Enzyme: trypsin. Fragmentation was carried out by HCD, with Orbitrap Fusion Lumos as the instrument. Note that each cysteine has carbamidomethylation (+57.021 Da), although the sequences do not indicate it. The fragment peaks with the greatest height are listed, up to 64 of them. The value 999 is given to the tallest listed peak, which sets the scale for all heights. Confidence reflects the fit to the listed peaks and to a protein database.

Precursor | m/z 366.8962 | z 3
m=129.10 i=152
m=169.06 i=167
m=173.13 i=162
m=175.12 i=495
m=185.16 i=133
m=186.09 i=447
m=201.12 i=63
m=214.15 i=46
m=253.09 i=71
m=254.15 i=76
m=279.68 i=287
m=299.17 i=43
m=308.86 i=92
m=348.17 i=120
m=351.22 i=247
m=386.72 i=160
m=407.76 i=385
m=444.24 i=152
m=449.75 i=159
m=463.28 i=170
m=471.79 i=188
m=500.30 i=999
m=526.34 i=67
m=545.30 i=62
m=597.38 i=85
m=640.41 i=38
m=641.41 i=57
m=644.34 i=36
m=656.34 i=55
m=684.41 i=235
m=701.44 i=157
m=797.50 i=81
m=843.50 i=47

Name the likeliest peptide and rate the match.
VGQISAVIRR (0.99)

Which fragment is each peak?
500.30 is y9++; 175.12 is y1; 186.09 is int. GQ; 407.76 is y7++; 351.22 is y6++; 684.41 is y6-NH3; 471.79 is y8++; 463.28 is y8-NH3++; 173.13 is int. IS-CO; 701.44 is y6; 129.10 is a2; 597.38 is y5-NH3; 797.50 is y7-NH3; 526.34 is y4-NH3; 201.12 is int. IS; 299.17 is int. GQI

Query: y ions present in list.
y1, y6, y7, y8 and y9.

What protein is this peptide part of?
Large ribosomal subunit protein uL6 (rplF, A0QSG4), residues 142 to 151.

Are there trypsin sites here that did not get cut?
Missed sites: 1, after R9.